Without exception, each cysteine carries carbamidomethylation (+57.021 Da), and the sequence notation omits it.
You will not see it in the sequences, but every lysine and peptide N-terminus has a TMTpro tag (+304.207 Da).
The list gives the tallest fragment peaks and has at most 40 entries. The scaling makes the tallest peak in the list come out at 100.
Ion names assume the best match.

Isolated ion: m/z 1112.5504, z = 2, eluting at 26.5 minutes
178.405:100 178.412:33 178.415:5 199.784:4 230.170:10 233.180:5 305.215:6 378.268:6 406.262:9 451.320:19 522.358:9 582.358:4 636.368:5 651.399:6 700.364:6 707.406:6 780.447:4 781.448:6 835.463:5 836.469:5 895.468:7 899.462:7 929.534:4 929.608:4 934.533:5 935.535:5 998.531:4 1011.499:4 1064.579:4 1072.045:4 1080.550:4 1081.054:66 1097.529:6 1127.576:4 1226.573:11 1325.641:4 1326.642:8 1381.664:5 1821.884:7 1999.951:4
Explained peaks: 451.320 [y1], 522.358 [y2], 651.399 [y3], 780.447 [y4], 895.468 [y5], 1097.529 [y7], 1226.573 [y8], 1325.641 [y9], 406.262 [b1], 700.364 [b3], 899.462 [b5], 998.531 [b6], 1127.576 [b7], 636.368 [b3-64], 707.406 [b4-64], 835.463 [b5-64], 934.533 [b6-64], 378.268 [a1], 1080.550 [precursor-64^2], 305.215 [intact tag], 836.469 [b5-64+i], 935.535 [b6-64+i]
Match: TM(ox)FAQVESDDEEAK
Estimated probability: 99%
Modified residues: oxidation on M2
Elemental formula: C82[13C]14H152N18[15N]4O35S
Calculated mass: 2223.0862 Da
Mass error: +0.0 ppm
Share of listed intensity explained: 34%
Backbone bonds with an ion: 10 of 13
Protein: WD repeat-containing protein 70 (WDR70, Q9NW82)
Location: 631-644
Species: Homo sapiens
Precursor neutral mass: 2223.086 Da

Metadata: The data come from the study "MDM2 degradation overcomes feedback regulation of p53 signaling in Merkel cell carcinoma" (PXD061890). The sample material stems from Homo sapiens. Digestion protease: trypsin. For these measurements the instrument was Orbitrap Fusion Lumos and fragmentation was done by HCD.